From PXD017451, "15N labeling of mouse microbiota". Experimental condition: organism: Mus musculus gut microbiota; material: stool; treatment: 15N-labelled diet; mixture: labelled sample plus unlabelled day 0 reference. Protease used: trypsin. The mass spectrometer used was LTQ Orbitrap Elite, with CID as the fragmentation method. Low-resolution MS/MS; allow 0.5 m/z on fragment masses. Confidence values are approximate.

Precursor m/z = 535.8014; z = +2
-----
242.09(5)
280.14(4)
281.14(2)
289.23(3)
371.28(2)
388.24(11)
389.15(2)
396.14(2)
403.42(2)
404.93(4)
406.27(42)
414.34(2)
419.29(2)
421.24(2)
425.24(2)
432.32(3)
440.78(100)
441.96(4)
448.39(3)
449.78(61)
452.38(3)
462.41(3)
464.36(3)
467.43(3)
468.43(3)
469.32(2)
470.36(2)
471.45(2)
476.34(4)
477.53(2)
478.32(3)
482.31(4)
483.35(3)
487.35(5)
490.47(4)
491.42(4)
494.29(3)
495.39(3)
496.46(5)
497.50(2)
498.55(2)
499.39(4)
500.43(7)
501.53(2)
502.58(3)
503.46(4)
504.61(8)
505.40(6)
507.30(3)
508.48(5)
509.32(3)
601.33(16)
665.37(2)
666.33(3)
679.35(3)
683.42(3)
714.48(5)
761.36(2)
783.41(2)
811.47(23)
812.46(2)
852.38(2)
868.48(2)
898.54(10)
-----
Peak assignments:
y2: 289.23
y3: 388.24
y4: 487.35
y5: 601.33
y6: 714.48
y7: 811.47
y7^2: 406.27
y8: 898.54
y8^2: 449.78
b7: 683.42
y8-18^2: 440.78
b3-18: 242.09
b7-18: 665.37
b7-17: 666.33
y3 13C: 389.15
y7 13C: 812.46
Proposed sequence: ATSPINVVNR - confident, 99%
Modified residues: none | Molecular formula: C45H79N15O15 | Monoisotopic mass: 1069.5880 Da | Mass error: +0.2 ppm | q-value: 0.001 | Termini: one end was not made by the enzyme